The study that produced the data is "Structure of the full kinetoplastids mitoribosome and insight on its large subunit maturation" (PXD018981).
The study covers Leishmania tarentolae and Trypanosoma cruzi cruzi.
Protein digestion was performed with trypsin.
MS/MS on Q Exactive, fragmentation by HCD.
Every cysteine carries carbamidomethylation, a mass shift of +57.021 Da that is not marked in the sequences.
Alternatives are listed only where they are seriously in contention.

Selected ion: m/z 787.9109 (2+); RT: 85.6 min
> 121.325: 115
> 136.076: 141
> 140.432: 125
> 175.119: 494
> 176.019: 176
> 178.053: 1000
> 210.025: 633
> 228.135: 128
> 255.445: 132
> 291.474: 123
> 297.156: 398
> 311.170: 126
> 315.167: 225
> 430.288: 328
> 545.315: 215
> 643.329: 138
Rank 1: AGVSISSIEADDRVR (0.90)
Modifications: none
Explained intensity: 40%
Backbone bonds with an ion: 5 of 14
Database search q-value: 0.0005
Protein: 3-methylcrotonoyl-coA carboxylase beta subunit, putative (LtaPh_1106200, A0A640KGP9)
Protein positions: 199-213
Residues whose order the peaks leave open: A1-V3, I5-D11, R13-V14
Assigned peaks: y1 = 175.119, b3 = 228.135, b4-H2O = 297.156, b4 = 315.167, y3 = 430.288, y4 = 545.315